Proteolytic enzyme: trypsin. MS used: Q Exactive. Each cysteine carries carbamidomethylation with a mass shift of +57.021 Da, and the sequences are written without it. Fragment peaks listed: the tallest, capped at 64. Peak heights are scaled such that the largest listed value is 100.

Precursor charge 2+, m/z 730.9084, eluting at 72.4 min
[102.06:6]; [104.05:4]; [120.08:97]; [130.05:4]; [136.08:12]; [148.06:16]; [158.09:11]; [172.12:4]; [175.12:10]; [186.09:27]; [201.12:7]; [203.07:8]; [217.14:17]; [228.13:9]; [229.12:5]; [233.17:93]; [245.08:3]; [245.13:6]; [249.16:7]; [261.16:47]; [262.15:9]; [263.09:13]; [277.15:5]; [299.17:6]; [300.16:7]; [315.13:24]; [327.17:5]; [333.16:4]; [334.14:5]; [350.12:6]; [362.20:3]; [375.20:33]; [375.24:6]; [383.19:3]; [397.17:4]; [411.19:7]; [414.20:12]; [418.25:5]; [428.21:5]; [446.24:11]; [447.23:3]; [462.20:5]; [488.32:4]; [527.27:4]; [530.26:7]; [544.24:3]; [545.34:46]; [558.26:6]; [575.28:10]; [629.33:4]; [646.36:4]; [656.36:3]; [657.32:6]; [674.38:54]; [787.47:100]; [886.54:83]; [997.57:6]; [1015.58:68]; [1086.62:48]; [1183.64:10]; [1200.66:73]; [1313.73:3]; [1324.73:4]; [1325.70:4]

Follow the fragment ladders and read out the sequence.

Precursor (2+) at m/z 730.9084: neutral mass 1459.802 Da.

y series, read from the C-terminus, beginning at water plus a proton (19.018):
y1 175.12: +156.10 = R
y2 262.15: +87.03 = S
y3 375.24: +113.09 = L/I
y4 488.32: +113.08 = L/I
y5 545.34: +57.02 = G
y6 674.38: +129.04 = E
y7 787.47: +113.09 = L/I
y8 886.54: +99.07 = V
y9 1015.58: +129.04 = E
y11 1200.66: +185.08 = a gap that may be A + N, or G + Q (this step gives no order)
Remaining mass between the last y ion and MH+: 260.15 = a gap that may be F + L/I (this step gives no order)

b ladder (N-terminus first), start = proton (1.007):
b2 261.16: +260.15 = a gap that may be F + L/I (this step gives no order)
b3 375.20: +114.04 = N
b4 446.24: +71.04 = A
b5 575.28: +129.04 = E

That gives [gap 260.15]NAEVLEGLLSR; these steps do not settle the rest. L stands for leucine or isoleucine, which have the same mass.

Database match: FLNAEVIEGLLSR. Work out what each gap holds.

FL weighs 260.152, for the gap of 260.15.
The peptide's calculated mass is 1459.803 Da.

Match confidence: near certain
Annotated peaks:
m/z 102.06: imm E
m/z 120.08: imm F
m/z 158.09: y1-NH3
m/z 175.12: y1
m/z 186.09: NA internal
m/z 201.12: LS internal
m/z 228.13: LN internal
m/z 229.12: EV internal
m/z 233.17: a2
m/z 261.16: b2
m/z 262.15: y2
m/z 299.17: LNA internal
m/z 300.16: AEV internal
m/z 315.13: NAE internal
m/z 375.20: b3
m/z 375.24: y3
m/z 414.20: NAEV internal
m/z 418.25: a4
m/z 428.21: LNAE internal
m/z 446.24: b4
m/z 488.32: y4
m/z 545.34: y5
m/z 558.26: b5-NH3
m/z 575.28: b5
m/z 657.32: b6-NH3
m/z 674.38: y6
m/z 787.47: y7
m/z 886.54: y8
m/z 997.57: y9-H2O
m/z 1015.58: y9
m/z 1183.64: y11-NH3
m/z 1200.66: y11